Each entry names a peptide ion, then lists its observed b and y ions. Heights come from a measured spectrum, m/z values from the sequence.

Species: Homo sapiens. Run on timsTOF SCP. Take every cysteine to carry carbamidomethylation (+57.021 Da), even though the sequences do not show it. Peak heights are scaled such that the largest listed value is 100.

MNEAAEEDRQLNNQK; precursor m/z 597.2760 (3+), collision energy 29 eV
275.171 / 74 = y2
308.674 / 6 = y5 2+
375.133 / 68 = b3
389.214 / 34 = y3
446.170 / 39 = b4
450.754 / 100 = y7 2+
508.268 / 57 = y8 2+
572.789 / 13 = y9 2+
616.341 / 36 = y5
637.310 / 64 = y10 2+
646.250 / 20 = b6
672.829 / 75 = y11 2+
708.347 / 68 = y12 2+
758.328 / 44 = b13 2+
772.869 / 58 = y13 2+
822.358 / 72 = b14 2+
829.890 / 50 = y14 2+
900.501 / 27 = y7
1144.571 / 36 = y9

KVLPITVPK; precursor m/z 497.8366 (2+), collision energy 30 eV
244.166 / 88 = y2
341.255 / 85 = b3
343.234 / 71 = y3
438.307 / 51 = b4
444.282 / 59 = y4
551.392 / 72 = b5
557.366 / 100 = y5
652.439 / 22 = b6
654.419 / 97 = y6
751.508 / 63 = b7
767.503 / 47 = y7
866.571 / 45 = y8

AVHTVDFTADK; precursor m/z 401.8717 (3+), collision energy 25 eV
262.140 / 66 = y2
291.150 / 64 = y5 2+
333.177 / 67 = y3
385.695 / 100 = b7 2+
409.219 / 70 = b4
434.225 / 61 = y4
508.288 / 34 = b5
581.293 / 54 = y5
623.315 / 51 = b6
770.383 / 50 = b7

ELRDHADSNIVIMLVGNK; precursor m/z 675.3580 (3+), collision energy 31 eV
318.177 / 47 = y3
326.164 / 83 = b5 2+
399.235 / 100 = b3
417.246 / 35 = y4
462.712 / 79 = b8 2+
519.734 / 75 = b9 2+
530.330 / 36 = y5
576.276 / 66 = b10 2+
625.810 / 99 = b11 2+
661.370 / 76 = y6
682.352 / 72 = b12 2+
774.454 / 68 = y7
804.414 / 82 = b14 2+
837.385 / 45 = b7
873.523 / 62 = y8
882.459 / 50 = b16 2+
891.470 / 43 = y16 2+
986.607 / 7 = y9
1038.460 / 53 = b9

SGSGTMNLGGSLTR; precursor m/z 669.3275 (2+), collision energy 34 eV
232.093 / 47 = b3
390.162 / 28 = b5
476.283 / 35 = y4
521.202 / 45 = b6
533.304 / 30 = y5
590.326 / 100 = y6
635.245 / 35 = b7
703.410 / 92 = y7
748.329 / 48 = b8
805.351 / 64 = b9
817.453 / 89 = y8
948.493 / 36 = y9
1049.541 / 51 = y10
1106.562 / 38 = y11

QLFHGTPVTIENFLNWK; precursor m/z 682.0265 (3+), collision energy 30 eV
447.235 / 64 = y3
491.261 / 6 = b9 2+
547.803 / 100 = b10 2+
669.346 / 68 = b12 2+
684.346 / 46 = b6
731.390 / 54 = y12 2+
742.880 / 22 = b13 2+
821.430 / 34 = y6
950.473 / 16 = y7
981.515 / 69 = b9
1063.557 / 62 = y8

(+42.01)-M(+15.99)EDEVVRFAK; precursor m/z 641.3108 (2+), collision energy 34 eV
365.218 / 60 = y3
521.319 / 65 = y4
563.165 / 57 = b4
620.388 / 100 = y5
662.234 / 35 = b5
719.456 / 36 = y6
848.499 / 34 = y7
917.403 / 49 = b7
963.526 / 58 = y8
1092.568 / 31 = y9
1135.509 / 36 = b9

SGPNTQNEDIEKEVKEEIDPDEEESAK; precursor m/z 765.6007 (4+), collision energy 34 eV
356.156 / 34 = b4
452.698 / 57 = y8 2+
457.204 / 48 = b5
510.212 / 81 = y9 2+
585.263 / 44 = b6
692.310 / 43 = y6
807.337 / 26 = y7
904.389 / 47 = y8
1002.468 / 100 = y17 2+
1019.416 / 30 = y9

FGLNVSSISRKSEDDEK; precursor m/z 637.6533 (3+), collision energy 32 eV
318.181 / 47 = b3
391.182 / 36 = y3
432.224 / 26 = b4
506.209 / 35 = y4
531.291 / 25 = b10 2+
531.293 / 26 = b5
547.260 / 62 = y9 2+
603.802 / 100 = y10 2+
690.834 / 31 = y12 2+
705.357 / 49 = b7
722.284 / 33 = y6
740.368 / 47 = y13 2+
760.889 / 86 = b14 2+
797.389 / 59 = y14 2+
818.402 / 41 = b15 2+
818.441 / 41 = b8
853.931 / 62 = y15 2+
882.442 / 57 = y16 2+
882.924 / 54 = b16 2+
1006.480 / 23 = y8
1093.512 / 32 = y9

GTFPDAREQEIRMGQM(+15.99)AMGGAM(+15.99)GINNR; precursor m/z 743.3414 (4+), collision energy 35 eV
306.145 / 32 = b3
403.198 / 49 = b4
403.205 / 37 = y3
516.289 / 42 = y4
573.310 / 100 = y5
720.346 / 11 = y6
848.404 / 44 = y8
905.426 / 38 = y9
932.427 / 43 = b16 2+
1033.466 / 34 = b18 2+
1036.466 / 22 = y10